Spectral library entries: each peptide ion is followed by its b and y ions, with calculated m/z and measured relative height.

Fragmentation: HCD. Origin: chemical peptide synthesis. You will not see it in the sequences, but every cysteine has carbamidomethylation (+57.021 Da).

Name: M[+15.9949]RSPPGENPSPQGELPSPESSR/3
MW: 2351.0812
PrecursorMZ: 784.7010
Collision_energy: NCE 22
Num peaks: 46
175.119 1 y1
262.151 1 y2
288.143 2 y5++
304.144 2 b2
349.183 2 y3
380.185 15 y7++
386.176 1 b7++
391.176 4 b3
436.727 6 y8++
443.198 9 b8++
488.229 1 b4
491.724 6 b9++
535.240 32 b10++
575.278 7 y5
583.767 3 b11++
593.789 1 y11++
642.303 100 b6
642.315 100 y12++
647.796 11 b12++
662.310 4 y6
676.307 7 b13++
685.831 1 y13++
734.357 31 y14++
740.828 26 b14++
759.363 80 y7
771.345 11 b7
791.379 10 y15++
797.370 64 b15++
845.896 2 b16++
872.447 12 y8
885.388 29 b8
889.412 5 b17++
932.937 1 y18++
981.464 3 y19++
1001.490 4 y9
1002.460 3 b19++
1024.980 1 y20++
1058.511 12 y10
1069.473 38 b10
1186.570 2 y11
1283.623 35 y12
1351.606 1 b13
1370.655 2 y13
1467.707 1 y14
1480.649 1 b14
1593.733 3 b15

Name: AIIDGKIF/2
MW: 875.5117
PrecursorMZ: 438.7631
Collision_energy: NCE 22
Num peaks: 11
166.086 8 y1
185.128 46 b2
298.213 6 b3
346.703 25 y6++
403.245 3 y7++
407.265 1 y3
464.287 4 y4
579.314 50 y5
598.356 1 b6
692.398 100 y6
711.440 3 b7

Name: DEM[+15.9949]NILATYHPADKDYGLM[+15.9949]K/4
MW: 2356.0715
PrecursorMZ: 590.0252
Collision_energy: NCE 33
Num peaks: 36
147.113 17 y1
245.077 53 b2
294.148 24 y2
314.162 3 y5++
371.676 1 y6++
385.190 3 y10+++
392.112 30 b3
407.232 5 y3
430.876 8 y11+++
435.723 5 y7++
464.254 28 y4
485.231 6 y12+++
493.237 2 y8++
506.155 31 b4
518.913 13 y13+++
528.755 6 y9++
542.592 32 y14+++
577.282 86 y10++
580.287 25 y15+++
617.982 2 y16+++
619.239 25 b5
627.317 36 y5
645.811 34 y11++
727.343 18 y12++
732.323 3 b6
742.344 13 y6
777.867 55 y13++
813.385 100 y14++
869.927 70 y15++
870.439 78 y7
926.469 9 y16++
983.491 3 y17++
985.466 6 y8
1056.503 5 y9
1153.556 45 y10
1290.615 3 y11

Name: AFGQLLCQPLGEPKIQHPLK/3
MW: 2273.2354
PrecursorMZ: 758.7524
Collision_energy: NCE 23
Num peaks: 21
147.113 1 y1
219.113 21 b2
276.134 5 b3
357.250 5 y3
404.193 18 b4
480.803 7 y8++
517.277 21 b5
573.835 5 y10++
630.361 15 b6
678.904 24 y12++
742.933 16 y13++
790.392 2 b7
822.948 87 y14++
879.490 100 y15++
918.450 4 b8
936.032 70 y16++
959.504 1 b17++
1000.062 5 y17++
1028.572 53 y18++
1314.651 1 b12
1356.800 3 y12

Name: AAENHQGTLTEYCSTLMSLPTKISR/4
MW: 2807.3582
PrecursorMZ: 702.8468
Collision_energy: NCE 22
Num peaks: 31
143.081 6 b2
175.119 4 y1
301.187 24 y8+++
405.180 8 b8++
451.277 4 y8++
461.723 14 b9++
498.599 13 y13+++
512.246 20 b10++
516.797 16 y9++
552.953 34 y14+++
573.339 11 y10++
576.768 34 b11++
595.967 8 y15+++
623.863 20 y11++
629.650 27 y16+++
658.299 18 b12++
667.379 70 y12++
701.430 9 y6
708.306 5 b7
738.315 14 b13++
747.394 92 y13++
808.407 6 y21+++
809.354 17 b8
828.926 100 y14++
889.435 23 y23+++
893.447 48 y15++
922.438 25 b9
943.971 42 y16++
1152.528 15 b11
1153.525 6 b21++
1315.591 5 b12

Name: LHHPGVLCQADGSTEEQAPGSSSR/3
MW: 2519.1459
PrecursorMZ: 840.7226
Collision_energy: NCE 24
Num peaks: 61
175.119 2 y1
251.150 6 b2
262.151 2 y2
295.648 11 y6++
331.167 3 y7++
349.183 4 y3
377.722 1 b7++
388.209 13 b3
395.196 1 y8++
436.215 2 y4
457.737 3 b8++
459.717 1 y9++
493.237 5 y5
521.766 7 b9++
524.239 1 y10++
557.285 11 b10++
574.763 3 y11++
590.289 100 y6
614.798 18 b11++
618.279 1 y12++
641.352 4 b6
643.309 11 b12++
646.789 1 y13++
661.326 35 y7
686.825 13 b13++
704.303 2 y14++
737.349 9 b14++
739.821 1 y15++
754.436 6 b7
789.385 22 y8
801.870 22 b15++
803.851 1 y16++
866.391 25 b16++
883.866 2 y17++
914.466 3 b8
918.428 22 y9
930.421 39 b17++
940.408 2 y18++
965.939 66 b18++
1014.466 1 b19++
1042.525 3 b9
1042.976 1 b20++
1047.470 13 y10
1066.979 7 y21++
1086.492 2 b21++
1113.562 3 b10
1135.509 2 y22++
1148.518 9 y11
1228.589 4 b11
1235.550 3 y12
1285.611 3 b12
1292.571 9 y13
1372.643 3 b13
1407.598 6 y14
1473.690 1 b14
1478.635 2 y15
1602.733 1 b15
1606.694 1 y16
1731.776 1 b16
1859.834 1 b17
1930.871 1 b18

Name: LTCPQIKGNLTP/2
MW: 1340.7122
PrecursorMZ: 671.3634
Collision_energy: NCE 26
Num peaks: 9
116.071 100 y1
217.118 39 y2
375.170 40 b3
613.832 43 b11++
713.365 21 b6
967.557 74 y9
1012.524 49 b9
1125.609 22 b10
1226.656 65 b11

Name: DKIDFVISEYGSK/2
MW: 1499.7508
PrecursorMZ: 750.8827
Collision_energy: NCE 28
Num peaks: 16
147.113 32 y1
244.129 79 b2
291.166 10 y3
357.213 43 b3
454.230 33 y4
472.240 32 b4
619.309 17 b5
670.304 48 y6
693.369 18 y12++
718.377 42 b6
783.388 57 y7
831.461 18 b7
882.457 58 y8
1029.525 51 y9
1144.552 100 y10
1257.636 74 y11